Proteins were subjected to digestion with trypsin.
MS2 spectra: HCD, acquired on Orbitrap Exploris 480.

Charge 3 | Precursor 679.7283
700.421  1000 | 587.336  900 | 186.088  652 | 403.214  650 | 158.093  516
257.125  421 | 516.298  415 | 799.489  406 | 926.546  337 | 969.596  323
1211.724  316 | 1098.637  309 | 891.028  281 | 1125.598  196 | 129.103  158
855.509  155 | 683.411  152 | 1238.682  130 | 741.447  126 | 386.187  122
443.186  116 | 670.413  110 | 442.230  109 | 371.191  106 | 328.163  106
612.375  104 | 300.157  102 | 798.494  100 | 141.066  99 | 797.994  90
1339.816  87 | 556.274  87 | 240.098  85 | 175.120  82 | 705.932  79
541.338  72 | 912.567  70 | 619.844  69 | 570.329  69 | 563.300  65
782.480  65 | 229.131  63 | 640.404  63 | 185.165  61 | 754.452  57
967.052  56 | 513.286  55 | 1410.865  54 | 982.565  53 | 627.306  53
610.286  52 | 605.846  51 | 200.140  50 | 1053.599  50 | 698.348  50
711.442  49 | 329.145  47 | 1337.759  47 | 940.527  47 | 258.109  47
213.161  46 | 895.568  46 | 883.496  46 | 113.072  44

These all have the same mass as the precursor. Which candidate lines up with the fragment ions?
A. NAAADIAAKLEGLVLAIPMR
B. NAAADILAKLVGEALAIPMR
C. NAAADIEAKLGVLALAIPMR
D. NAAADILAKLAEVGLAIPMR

A

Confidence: confident, 99%
Peak labels:
158.093 a2
175.120 y1
185.165 internal-LV-CO
186.088 b2
200.140 internal-AK
213.161 internal-LV
229.131 a3
240.098 b3-NH3
257.125 b3
258.109 internal-AAD
300.157 internal-ADI
328.163 b4
329.145 internal-AAAD
371.191 internal-AADI
386.187 y3-NH3
403.214 y3
443.186 b5
516.298 y4
556.274 b6
563.300 b12(2+)
587.336 y5
610.286 b7-NH3
619.844 b13(2+)
627.306 b7
670.413 y12(2+)
698.348 b8
700.421 y6
705.932 y13(2+)
741.447 y14(2+)
797.994 y15(2+)
798.494 y15(2+) isotope
799.489 y7
855.509 y16(2+)
891.028 y17(2+)
912.567 y8
926.546 y18(2+)
969.596 y9
1098.637 y10
1125.598 b12
1211.724 y11
1238.682 b13
1337.759 b14
1339.816 y12
1410.865 y13